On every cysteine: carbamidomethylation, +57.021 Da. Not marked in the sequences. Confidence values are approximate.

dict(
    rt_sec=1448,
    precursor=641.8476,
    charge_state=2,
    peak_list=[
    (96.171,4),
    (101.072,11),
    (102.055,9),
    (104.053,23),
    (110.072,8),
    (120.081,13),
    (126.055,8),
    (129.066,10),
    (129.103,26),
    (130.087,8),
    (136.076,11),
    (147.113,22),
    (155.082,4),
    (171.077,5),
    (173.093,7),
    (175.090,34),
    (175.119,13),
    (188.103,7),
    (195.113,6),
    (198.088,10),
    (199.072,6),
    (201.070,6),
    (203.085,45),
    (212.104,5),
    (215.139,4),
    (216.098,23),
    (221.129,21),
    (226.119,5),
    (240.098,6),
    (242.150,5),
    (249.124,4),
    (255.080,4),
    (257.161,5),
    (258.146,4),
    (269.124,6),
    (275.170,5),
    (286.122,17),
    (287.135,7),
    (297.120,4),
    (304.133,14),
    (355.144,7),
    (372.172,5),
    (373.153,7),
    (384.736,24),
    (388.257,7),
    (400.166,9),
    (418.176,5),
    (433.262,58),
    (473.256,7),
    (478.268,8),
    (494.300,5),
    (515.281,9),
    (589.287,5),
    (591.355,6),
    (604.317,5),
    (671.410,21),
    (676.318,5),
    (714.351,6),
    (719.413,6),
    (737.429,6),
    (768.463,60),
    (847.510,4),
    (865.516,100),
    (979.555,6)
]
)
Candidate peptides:
#1 MATNPPPSVLQK: 0.99
Formula: C56H95N15O17S
Cleavages seen: 8 of 11
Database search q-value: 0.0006
Protein match: Vitellogenin A (VgA, A0A1L5LBJ0)
Termini: one end was not made by the enzyme
Residues whose order the peaks leave open: M1-A2, P7-V9
Peaks accounted for:
865.52  y(8)
768.46  y(7)
433.26  y(8) 2+
203.09  b(2)
175.09  a(2)
129.10  y(1)-H2O
384.74  y(7) 2+
216.10  internal-TN
104.05  M immonium
147.11  y(1)
671.41  y(6)
286.12  b(3)-H2O
304.13  b(3)
101.07  Q immonium
198.09  internal-TN-H2O
400.17  b(4)-H2O
130.09  y(1)-NH3
478.27  internal-PPPSV
287.14  internal-ATN
188.10  internal-TN-CO
388.26  y(3)
173.09  internal-AT
591.36  internal-PPPSVL
195.11  internal-PP
269.12  internal-ATN-H2O
979.56  y(9)
212.10  internal-NP
494.30  internal-PPSVL
275.17  y(2)
242.15  internal-LQ
257.16  y(2)-H2O
418.18  b(4)
155.08  internal-AT-H2O
847.51  y(8)-H2O
258.15  y(2)-NH3

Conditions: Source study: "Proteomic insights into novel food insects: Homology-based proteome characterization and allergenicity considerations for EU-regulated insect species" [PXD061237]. Recorded for this sample: material: dried whole insect powder. enzyme=trypsin. Measurements were performed with Q Exactive HF as the instrument.